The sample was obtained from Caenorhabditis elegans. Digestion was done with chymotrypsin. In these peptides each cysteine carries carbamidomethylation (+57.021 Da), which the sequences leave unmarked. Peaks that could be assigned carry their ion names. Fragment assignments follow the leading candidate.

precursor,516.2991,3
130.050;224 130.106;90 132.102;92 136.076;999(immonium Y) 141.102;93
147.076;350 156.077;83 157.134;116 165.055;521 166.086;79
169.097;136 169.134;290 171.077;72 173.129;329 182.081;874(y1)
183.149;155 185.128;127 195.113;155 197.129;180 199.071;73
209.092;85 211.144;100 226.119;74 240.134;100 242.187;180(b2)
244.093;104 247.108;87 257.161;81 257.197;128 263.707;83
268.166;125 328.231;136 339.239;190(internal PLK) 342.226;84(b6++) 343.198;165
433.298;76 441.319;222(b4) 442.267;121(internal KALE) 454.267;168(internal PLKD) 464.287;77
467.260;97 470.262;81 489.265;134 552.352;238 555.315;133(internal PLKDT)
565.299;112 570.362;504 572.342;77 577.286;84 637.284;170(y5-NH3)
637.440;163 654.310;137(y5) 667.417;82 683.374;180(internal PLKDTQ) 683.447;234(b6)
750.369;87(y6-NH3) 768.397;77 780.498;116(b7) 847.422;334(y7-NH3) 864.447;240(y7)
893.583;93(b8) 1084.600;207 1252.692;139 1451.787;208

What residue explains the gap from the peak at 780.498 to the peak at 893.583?
The spacing of 113.085 matches leucine or isoleucine (L/I), whose residue mass is 113.084.

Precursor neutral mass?
A neutral mass of 1545.875 Da follows from (m/z − 1.00728) × 3.

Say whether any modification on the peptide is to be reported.
No, there is none to report.

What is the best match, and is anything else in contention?
IKKALEPLKDTQY - very likely, 95%

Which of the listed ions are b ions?
b2, b4, b6, b7 and b8.